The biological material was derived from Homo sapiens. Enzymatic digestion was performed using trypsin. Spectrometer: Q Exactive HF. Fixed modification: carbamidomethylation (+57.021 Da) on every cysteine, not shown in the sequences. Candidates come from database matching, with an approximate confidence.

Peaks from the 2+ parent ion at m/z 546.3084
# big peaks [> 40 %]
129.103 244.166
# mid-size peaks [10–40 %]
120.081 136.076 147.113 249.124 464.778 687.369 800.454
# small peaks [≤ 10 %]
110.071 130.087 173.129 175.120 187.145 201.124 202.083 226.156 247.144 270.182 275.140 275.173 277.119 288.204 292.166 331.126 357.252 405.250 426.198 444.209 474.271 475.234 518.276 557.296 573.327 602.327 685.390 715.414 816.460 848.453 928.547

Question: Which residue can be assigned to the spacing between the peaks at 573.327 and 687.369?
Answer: Measured gap 114.042 versus residue mass 114.043: a match to asparagine (N).

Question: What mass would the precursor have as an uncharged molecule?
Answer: The calculation (m/z − 1.00728) × 2 returns 1090.602 Da.

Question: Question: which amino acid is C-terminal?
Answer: K, lysine.

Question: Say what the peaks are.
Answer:
147.11 y1 +K
244.17 y2 +P
357.25 y3 +L
573.33 y5 +SE
687.37 y6 +N
800.45 y7 +L
928.55 y8 +K
464.78 y8++
292.17 b2 +YK
405.25 b3 +L
848.45 b7
129.10 y1-H2O
130.09 y1-NH3
226.16 y2-H2O
275.14 b2-NH3
202.08 NS internal
331.13 NSE internal
444.21 LNSE internal
136.08 imm Y

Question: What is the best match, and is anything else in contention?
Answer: YKLNSELPK, confident, 99%

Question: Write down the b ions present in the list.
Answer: b2, b3 and b7.

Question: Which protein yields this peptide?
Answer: Laminin subunit alpha-3 (LAMA3, Q16787), residues 2658 to 2666.